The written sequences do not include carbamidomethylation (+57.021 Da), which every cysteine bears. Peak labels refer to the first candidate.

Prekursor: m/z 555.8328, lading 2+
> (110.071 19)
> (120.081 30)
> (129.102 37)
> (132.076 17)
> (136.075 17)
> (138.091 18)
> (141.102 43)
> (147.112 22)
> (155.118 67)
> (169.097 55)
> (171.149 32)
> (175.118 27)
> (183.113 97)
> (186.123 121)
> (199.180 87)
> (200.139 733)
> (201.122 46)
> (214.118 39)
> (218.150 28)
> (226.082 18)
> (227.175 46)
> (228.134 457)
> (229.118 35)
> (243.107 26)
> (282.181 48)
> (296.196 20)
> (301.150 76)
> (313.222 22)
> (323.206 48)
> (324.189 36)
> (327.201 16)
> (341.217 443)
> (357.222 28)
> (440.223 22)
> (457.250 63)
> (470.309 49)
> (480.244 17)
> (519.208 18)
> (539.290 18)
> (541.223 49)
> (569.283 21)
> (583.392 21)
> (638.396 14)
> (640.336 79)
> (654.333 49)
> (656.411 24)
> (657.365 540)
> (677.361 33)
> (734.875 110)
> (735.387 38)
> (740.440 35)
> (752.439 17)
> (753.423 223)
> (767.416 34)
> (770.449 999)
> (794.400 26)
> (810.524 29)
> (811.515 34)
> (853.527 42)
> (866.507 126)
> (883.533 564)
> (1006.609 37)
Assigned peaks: 141.102 internal-PA-28, 169.097 internal-PA, 183.113 internal-TV-18, 199.180 internal-LI-28, 200.139 a2, 201.122 internal-TV, 227.175 internal-LI, 228.134 b2, 301.150 y3, 313.222 a3, 323.206 b3-18, 324.189 b3-17, 341.217 b3, 357.222 internal-TVR, 440.223 y4-17, 457.250 y4, 470.309 internal-ITVR, 539.290 y5-17, 640.336 y6-17, 657.365 y6, 752.439 y7-18, 753.423 y7-17, 770.449 y7, 810.524 b7, 866.507 y8-17, 883.533 y8
Hits:
  NLIITVRPAN [confident]
Modifications: none; Elemental formula: C49H87N15O14; Monoisotopic mass: 1109.6557 Da; From protein: Partitioning defective 6 homolog beta (PARD6B, Q9BYG5); Protein positions: 241-250; Organism: Homo sapiens; Measured neutral mass: 1109.651 Da

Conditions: Origin (species): Homo sapiens. How were the ions fragmented? By HCD.